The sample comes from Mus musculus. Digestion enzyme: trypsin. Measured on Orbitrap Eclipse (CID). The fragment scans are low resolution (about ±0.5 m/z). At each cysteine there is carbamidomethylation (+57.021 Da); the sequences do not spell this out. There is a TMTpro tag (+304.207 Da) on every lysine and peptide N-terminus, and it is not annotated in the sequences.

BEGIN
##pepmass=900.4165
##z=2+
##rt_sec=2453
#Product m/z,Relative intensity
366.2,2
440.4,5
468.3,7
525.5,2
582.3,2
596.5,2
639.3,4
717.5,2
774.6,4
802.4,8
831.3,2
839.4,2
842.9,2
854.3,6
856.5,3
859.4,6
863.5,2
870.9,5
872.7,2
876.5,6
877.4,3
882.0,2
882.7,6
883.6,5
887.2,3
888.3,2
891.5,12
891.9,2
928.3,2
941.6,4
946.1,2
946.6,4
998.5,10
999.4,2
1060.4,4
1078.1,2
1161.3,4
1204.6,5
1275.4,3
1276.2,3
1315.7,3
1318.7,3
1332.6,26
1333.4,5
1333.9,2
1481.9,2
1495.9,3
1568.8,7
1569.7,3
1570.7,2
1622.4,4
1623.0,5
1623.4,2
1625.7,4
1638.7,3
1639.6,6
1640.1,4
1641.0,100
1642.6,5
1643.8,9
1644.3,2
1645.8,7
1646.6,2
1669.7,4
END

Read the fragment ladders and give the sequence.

Precursor m/z 900.4165, charge 2+, neutral mass 1798.818 Da.

We read the y series from the C-terminus, starting from water plus a proton (19.018):
y? 854.3: +835.3 = a gap (residues unknown)
y? 998.5: +144.2 = tentatively G + S, order unknown
y? 1332.6: +334.1 = a gap (residues unknown)
End of the y ladder to MH+: 467.2 = Y with the terminal +304.21

b series, reading in from the N-terminus, initial value a proton (1.007):
b1 468.3: +467.3 = Y with the terminal +304.21
b? 582.3: +114.0 = tentatively N, or G + G
b? 639.3: +57.0 = G
b? 802.4: +163.1 = Y
b? 859.4: +57.0 = G
b? 946.6: +87.2 = S
b? 1060.4: +113.8 = tentatively N, or G + G
b? 1204.6: +144.2 = tentatively G + S, order unknown
b? 1318.7: +114.1 = tentatively N, or G + G
b? 1625.7: +307.0 = tentatively C(+57.02) + F, or C(+57.02) + M(+15.99), order unknown
Delta mass, final b ion to full peptide (MH+ minus water): 156.1 = R

That gives Y[114.0 Da]GYGS[113.8 Da][144.2 Da][114.1 Da][307.0 Da]R; these steps do not settle the rest.

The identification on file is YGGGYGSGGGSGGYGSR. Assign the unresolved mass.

114.0 = GG (calculated 114.043)
113.8 = GG (calculated 114.043)
144.2 = GS (calculated 144.053)
114.1 = GG (calculated 114.043)
307.0 = YGS (calculated 307.117)
Total: 1798.820 Da calculated, 1798.818 Da from the precursor.

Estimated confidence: 99%
Interpreted peaks: 854.3 = y10, 998.5 = y12, 1332.6 = y16, 468.3 = b1, 582.3 = b3, 639.3 = b4, 802.4 = b5, 859.4 = b6, 946.6 = b7, 1060.4 = b9, 1204.6 = b11, 1318.7 = b13, 1625.7 = b16, 440.4 = a1, 774.6 = a5, 891.5 = precursor-H2O++, 999.4 = y12 iso1